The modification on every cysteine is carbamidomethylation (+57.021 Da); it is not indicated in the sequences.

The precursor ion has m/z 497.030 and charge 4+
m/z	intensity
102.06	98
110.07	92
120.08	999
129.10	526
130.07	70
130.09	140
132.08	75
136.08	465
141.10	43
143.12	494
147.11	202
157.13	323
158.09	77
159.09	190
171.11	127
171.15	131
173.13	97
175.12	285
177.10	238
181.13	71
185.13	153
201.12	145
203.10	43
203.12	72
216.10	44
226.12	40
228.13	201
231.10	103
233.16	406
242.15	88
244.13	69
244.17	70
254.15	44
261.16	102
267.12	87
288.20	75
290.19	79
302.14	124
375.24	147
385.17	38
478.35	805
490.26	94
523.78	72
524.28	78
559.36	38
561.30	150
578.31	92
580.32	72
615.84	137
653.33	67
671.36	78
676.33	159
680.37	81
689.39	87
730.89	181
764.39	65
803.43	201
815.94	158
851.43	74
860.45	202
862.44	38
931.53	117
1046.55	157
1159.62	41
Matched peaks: 102.06 imm E | 157.13 a2 | 158.09 y1-NH3 | 175.12 y1 | 185.13 b2 | 228.13 int. GLG | 242.15 b3 | 302.14 int. TEA | 375.24 y3 | 490.26 y4 | 523.78 y9++ | 524.28 y9++ isotope | 561.30 y5 | 580.32 y10++ | 615.84 y11++ | 671.36 y12-H2O++ | 680.37 y12++ | 689.39 y6 | 730.89 y13++ | 803.43 y7 | 815.94 y15++ | 931.53 y8 | 1046.55 y9
Leading candidate: LAGLGLTEAIDKNKADLSR, probability 99%
Modifications: none
Share of listed intensity explained: 31%
Bond coverage: 15 of 18
Order not fixed by the main ion series: L1-A2, G5-L6, L17-S18

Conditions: The sample originates from Homo sapiens. Experimental condition: strain: HUVEC (primary human umbilical vein endothelial cells); material: endothelial cells; treatment: interleukin 1-beta; extract: nuclear protein fraction; method: label-free DDA, Q Exactive. Fragmentation by HCD.